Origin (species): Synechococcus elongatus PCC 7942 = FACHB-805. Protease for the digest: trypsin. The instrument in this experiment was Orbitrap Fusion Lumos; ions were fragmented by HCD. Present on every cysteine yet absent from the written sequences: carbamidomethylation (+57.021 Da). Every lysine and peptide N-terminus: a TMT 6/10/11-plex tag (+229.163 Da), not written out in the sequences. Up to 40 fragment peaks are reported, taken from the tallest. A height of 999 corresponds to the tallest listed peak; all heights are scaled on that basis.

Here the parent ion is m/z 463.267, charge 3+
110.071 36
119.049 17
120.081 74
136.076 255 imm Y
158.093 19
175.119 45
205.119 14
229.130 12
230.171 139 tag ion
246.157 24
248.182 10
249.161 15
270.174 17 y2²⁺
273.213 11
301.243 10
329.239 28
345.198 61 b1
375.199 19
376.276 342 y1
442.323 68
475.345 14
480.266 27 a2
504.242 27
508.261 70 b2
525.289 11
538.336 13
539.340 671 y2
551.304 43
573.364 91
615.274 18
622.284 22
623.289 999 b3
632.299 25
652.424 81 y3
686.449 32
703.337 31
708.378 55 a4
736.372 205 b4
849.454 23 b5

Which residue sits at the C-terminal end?
Lysine, i.e. K.

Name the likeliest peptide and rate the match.
DYDIIYK
Conf.: 99%

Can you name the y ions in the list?
y1, y2 and y3.